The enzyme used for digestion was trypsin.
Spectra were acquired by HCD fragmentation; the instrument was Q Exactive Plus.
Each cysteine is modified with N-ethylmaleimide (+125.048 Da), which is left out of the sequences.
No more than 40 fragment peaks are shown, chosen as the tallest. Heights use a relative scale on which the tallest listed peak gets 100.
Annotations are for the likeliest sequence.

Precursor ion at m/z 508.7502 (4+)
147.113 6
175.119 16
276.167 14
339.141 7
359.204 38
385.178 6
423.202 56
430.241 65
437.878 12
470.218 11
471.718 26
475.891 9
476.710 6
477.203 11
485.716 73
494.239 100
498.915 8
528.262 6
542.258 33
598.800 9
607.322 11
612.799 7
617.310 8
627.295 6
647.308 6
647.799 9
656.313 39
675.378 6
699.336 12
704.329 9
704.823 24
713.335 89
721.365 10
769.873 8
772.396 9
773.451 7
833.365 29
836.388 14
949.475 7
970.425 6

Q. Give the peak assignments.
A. 175.119: y1 | 276.167: y2 | 423.202: y3 | 494.239: y4 | 607.322: y5 | 721.365: y6 | 836.388: y7 | 949.475: y8 | 339.141: b3 | 833.365: b8 | 970.425: b9 | 485.716: b9^2+ | 542.258: b10^2+ | 598.800: b11^2+ | 656.313: b12^2+ | 437.878: b12^3+ | 713.335: b13^2+ | 475.891: b13^3+ | 769.873: b14^2+ | 359.204: y3-CH4SO | 430.241: y4-CH4SO | 772.396: y7-CH4SO | 476.710: b9-H2O^2+ | 647.308: b12-H2O^2+ | 647.799: b12-NH3^2+ | 704.823: b13-NH3^2+

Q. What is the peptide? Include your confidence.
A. NSHHSQAAHILDNLAM(ox)TR (confidence 99%)

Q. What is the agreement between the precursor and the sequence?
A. Theoretical m/z = 508.7499, thus error = +0.6 ppm.

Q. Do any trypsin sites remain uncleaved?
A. Zero missed sites.

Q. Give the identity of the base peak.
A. The m/z 494.239 peak is y4, meaning the last 4 residues (AMTR), charge 1+.